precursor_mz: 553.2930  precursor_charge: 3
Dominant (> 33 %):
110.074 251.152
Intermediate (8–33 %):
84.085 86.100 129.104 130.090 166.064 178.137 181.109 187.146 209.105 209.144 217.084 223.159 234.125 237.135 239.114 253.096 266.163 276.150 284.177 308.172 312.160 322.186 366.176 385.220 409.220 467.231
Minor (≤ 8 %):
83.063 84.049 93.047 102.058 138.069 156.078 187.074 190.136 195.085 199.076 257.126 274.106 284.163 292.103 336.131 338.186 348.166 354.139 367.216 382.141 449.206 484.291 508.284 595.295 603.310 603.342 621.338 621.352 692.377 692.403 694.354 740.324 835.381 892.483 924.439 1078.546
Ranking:
1) LHDTIGESLAHVTHK (confidence 99%)
Modifications: none; Molecular formula: C72H116N22O23; Monoisotopic mass: 1656.8584 Da; Precursor error: -0.7 ppm; Explained intensity: 32%; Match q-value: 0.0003; Protein: Catalase (katA, P77872); Protein positions: 444-458; Taxon: Helicobacter pylori; Measured neutral mass: 1656.857 Da; Order not fixed by the main ion series: L1-H2, G6-E7, S8-L9, H14-K15
Peak assignments:
284.177,y2
385.220,y3
484.291,y4
621.352,y5
692.377,y6
892.483,y8
1078.546,y10
251.152,b2
366.176,b3
467.231,b4
129.104,y1-H2O
266.163,y2-H2O
603.342,y5-H2O
348.166,b3-H2O
449.206,b4-H2O
835.381,b8-H2O
223.159,a2
338.186,a3
274.106,int. GES
308.172,int. AHV
322.186,int. LAH
409.220,int. SLAH

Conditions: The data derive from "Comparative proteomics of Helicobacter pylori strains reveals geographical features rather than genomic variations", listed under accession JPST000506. The sample: organism: Helicobacter pylori. Digestion of the proteins employed trypsin.